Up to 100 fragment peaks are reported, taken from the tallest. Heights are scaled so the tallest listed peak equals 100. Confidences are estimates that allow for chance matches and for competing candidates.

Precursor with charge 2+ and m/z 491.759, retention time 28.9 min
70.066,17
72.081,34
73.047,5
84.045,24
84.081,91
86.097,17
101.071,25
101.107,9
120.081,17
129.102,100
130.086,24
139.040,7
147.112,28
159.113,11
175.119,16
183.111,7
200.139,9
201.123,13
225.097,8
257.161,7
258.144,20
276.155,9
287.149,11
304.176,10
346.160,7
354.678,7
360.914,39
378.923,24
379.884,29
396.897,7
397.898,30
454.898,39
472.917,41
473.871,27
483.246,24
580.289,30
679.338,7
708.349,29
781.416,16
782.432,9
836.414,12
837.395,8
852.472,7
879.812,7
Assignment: FRFEQQK [0.95]
Modifications: none
Theoretical neutral mass: 981.5032 Da
Source protein: Translation initiation factor IF-3 (infC, A0ABN3ZDV7)
Protein positions: 60-66
Organism: Bacillus atrophaeus
Observed mass: 981.503 Da
Residues the ladder does not order: F1-R2, F3-E4
Explained peaks:
84.045 → imm. E-H2O
84.081 → imm. K-NH3
101.071 → imm. Q
101.107 → imm. K
120.081 → imm. F
129.102 → y1-H2O
130.086 → y1-NH3
147.112 → y1
257.161 → y2-H2O
258.144 → y2-NH3
287.149 → b2-NH3
304.176 → b2
346.160 → b5-NH3 2+
354.678 → b5 2+
483.246 → prec-NH3 2+
580.289 → b4
679.338 → y5
708.349 → b5
836.414 → b6

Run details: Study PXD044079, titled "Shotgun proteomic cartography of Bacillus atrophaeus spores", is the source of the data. The sample was obtained from Bacillus atrophaeus ATCC 9372. Experimental condition: strain: ATCC 9372; material: spores; extract: SDS-PAGE single band, trypsin digest. Digestion enzyme: trypsin. Instrument | Q Exactive HF.